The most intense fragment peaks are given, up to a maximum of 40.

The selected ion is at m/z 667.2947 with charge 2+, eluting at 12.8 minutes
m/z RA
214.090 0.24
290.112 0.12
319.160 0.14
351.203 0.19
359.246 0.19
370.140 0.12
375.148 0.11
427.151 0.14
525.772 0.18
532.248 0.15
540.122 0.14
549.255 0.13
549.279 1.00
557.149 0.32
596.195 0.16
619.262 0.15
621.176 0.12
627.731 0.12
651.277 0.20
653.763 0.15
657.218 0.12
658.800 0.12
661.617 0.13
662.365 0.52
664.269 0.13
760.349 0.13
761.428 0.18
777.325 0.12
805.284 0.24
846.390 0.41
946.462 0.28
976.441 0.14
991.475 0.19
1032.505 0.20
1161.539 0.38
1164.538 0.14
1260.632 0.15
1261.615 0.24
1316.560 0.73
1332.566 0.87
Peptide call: ENNSEYM[+15.9949]VFGK
Certainty: uncertain, 60%
Other contenders: none of these (uncertain, 40%)
Matched peaks: [(351.203, "y3"), (427.151, "b4-H2O"), (976.441, "y8")]

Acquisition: Species: Saccharomyces cerevisiae. Protease used: trypsin. Data acquired on timsTOF Pro.